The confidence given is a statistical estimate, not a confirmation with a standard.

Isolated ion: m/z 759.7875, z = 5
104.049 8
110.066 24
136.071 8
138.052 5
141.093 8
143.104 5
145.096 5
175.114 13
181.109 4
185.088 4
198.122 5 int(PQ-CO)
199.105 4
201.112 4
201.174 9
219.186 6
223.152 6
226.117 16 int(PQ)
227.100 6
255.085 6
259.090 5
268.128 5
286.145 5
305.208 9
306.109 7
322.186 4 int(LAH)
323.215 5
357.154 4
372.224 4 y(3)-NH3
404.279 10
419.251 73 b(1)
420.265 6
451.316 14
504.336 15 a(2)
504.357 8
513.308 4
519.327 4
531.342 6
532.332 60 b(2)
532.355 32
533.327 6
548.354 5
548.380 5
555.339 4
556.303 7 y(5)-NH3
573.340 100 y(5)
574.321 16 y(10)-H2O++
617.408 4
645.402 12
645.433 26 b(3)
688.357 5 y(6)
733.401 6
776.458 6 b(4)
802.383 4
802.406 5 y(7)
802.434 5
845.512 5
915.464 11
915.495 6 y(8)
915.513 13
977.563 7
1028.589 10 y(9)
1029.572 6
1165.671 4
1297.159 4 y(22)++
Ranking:
#1 (itraq8)-NLIMSNPQMQELMDRNPELAHILNDPSTLR (0.90)
Mods: an iTRAQ 8-plex tag on the N-terminus
Formula: C154[13C]7H268N47[15N]O51S3
Theoretical neutral mass: 3793.9220 Da
Precursor error: -5.5 ppm
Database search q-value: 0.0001
Measured neutral mass: 3793.901 Da
Order taken from the database: S5-Q8, M9-H21, P26-R30

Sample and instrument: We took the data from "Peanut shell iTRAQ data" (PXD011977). This sample is of Arachis hypogaea origin. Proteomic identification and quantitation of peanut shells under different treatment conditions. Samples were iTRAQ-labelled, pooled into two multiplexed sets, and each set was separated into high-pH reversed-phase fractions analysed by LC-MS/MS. Recorded for this sample: run type: fraction series; material: shell; extract: high-pH reversed-phase peptide fraction; itraq channels: mixed treatment conditions. The peptides come from proteins digested with trypsin. The experiment used TripleTOF 5600 as its mass spectrometer.